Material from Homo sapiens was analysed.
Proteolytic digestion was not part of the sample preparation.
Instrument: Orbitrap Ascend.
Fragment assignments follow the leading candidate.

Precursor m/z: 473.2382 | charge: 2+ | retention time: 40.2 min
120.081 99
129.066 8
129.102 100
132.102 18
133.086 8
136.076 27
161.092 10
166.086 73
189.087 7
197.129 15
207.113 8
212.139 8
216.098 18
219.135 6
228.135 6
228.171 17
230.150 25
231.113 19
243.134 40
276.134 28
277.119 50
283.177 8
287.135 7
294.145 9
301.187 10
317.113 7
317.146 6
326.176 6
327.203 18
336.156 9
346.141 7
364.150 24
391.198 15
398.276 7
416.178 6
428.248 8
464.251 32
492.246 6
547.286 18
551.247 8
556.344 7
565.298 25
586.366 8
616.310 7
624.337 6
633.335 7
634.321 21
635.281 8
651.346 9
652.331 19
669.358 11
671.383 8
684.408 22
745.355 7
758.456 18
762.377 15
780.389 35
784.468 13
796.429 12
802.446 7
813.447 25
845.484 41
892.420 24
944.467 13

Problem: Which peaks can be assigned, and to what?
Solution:
y(1)	166.086
y(2)	294.145
b(2)	230.150
b(3)	301.187
b(4)	464.251
b(5)	565.298
b(6)	652.331
b(7)	780.389
y(2)-H2O	276.134
y(2)-NH3	277.119
y(3)-NH3	364.150
b(2)-H2O	212.139
b(3)-H2O	283.177
b(5)-H2O	547.286
b(6)-H2O	634.321
b(7)-H2O	762.377
a(6)	624.337
int(TS-CO)	161.092
int(TS)	189.087
int(SQ)	216.098
int(TSQ)	317.146
int(AYT)	336.156
imm. F	120.081
imm. Y	136.076

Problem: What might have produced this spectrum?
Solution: TKAYTSQF
P(correct): 0.99